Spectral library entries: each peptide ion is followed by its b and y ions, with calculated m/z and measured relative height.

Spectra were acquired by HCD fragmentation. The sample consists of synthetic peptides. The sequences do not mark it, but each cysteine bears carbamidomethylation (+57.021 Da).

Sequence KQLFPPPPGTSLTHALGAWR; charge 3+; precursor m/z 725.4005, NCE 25
{829.444, 100} <y16(2+)>, {517.313, 20} <b4>, {780.918, 19} <y15(2+)>, {732.391, 16} <y14(2+)>,
{902.978, 10} <y17(2+)>, {786.930, 5} <b15(2+)>, {370.245, 4} <b3>, {673.378, 4} <y6>,
{810.437, 4} <y7>, {602.341, 3} <y5>, {751.412, 3} <b14(2+)>, {911.485, 3} <y8>,
{959.520, 3} <y18(2+)>, {405.722, 2} <y7(2+)>, {456.246, 2} <y8(2+)>, {489.257, 2} <y4>,
{614.366, 2} <b5>, {682.882, 2} <b13(2+)>, {683.865, 2} <y13(2+)>, {843.472, 2} <b16(2+)>,
{1463.775, 2} <y14>, {1560.828, 2} <y15>, {175.119, 1} <y1>, {257.161, 1} <b2>,
{1366.723, 1} <y13>

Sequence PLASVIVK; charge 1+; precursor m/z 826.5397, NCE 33
{468.282, 100} <b5>, {581.366, 83} <b6>, {282.181, 62} <b3>, {369.213, 59} <b4>,
{359.265, 28} <y3>, {211.144, 26} <b2>, {680.434, 19} <b7>, {545.366, 16} <y5>,
{616.403, 15} <y6>, {458.334, 14} <y4>, {246.181, 12} <y2>, {147.113, 8} <y1>,
{729.487, 4} <y7>

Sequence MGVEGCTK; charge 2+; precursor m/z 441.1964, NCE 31
{750.345, 100} <y7>, {594.255, 63} <y5>, {189.069, 48} <b2>, {465.213, 42} <y4>,
{693.324, 26} <y6>, {248.160, 13} <y2>, {288.138, 12} <b3>, {147.113, 5} <y1>,
{408.191, 5} <y3>, {347.165, 3} <y6(2+)>